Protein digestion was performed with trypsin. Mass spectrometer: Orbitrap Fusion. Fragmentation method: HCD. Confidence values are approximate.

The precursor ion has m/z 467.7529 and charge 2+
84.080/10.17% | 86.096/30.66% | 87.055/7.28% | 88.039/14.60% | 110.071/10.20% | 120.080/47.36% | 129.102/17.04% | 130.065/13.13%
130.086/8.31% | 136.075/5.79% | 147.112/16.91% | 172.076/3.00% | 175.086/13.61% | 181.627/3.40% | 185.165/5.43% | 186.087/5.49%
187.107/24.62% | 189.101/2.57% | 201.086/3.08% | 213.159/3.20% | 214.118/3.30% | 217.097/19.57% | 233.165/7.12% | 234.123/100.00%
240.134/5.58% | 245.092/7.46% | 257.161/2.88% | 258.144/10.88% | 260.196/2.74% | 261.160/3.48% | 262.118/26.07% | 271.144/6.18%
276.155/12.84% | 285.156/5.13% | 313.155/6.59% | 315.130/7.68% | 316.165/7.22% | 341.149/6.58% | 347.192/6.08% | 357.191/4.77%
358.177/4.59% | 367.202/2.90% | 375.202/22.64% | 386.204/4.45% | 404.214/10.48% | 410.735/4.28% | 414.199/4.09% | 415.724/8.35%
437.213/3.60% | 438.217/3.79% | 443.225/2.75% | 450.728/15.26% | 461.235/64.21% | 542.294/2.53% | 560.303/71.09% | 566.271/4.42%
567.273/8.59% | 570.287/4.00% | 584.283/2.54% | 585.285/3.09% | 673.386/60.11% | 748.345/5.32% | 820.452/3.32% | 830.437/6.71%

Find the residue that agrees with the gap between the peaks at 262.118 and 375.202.
A gap of 113.084 fits leucine or isoleucine (L/I), residue mass 113.084.

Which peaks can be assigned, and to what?
147.112 is y1; 276.155 is y2; 347.192 is y3; 404.214 is y4; 461.235 is y5; 560.303 is y6; 673.386 is y7; 820.452 is y8; 410.735 is y8²⁺; 262.118 is b2; 375.202 is b3; 129.102 is y1-H2O; 130.086 is y1-NH3; 258.144 is y2-H2O; 386.204 is y4-H2O; 443.225 is y5-H2O; 542.294 is y6-H2O; 245.092 is b2-NH3; 357.191 is b3-H2O; 358.177 is b3-NH3; 87.055 is a1; 234.123 is a2; 185.165 is int. LV-CO; 186.087 is int. GGA; 201.086 is int. AE; 213.159 is int. LV; 214.118 is int. VGG; 233.165 is int. FL-CO; 261.160 is int. FL; 285.156 is int. VGGA; 315.130 is int. GGAE; 84.080 is imm K-NH3; 86.096 is imm L/I; 120.080 is imm F

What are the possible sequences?
NFLVGGAEK, 0.99

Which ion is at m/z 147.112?
The ion y1 accounts for m/z 147.112: the last residue (K), charge 1+.

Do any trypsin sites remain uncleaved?
Missed sites: 0.

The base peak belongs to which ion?
m/z 234.123, ion a2, the first 2 residues (NF), charge 1+, minus CO.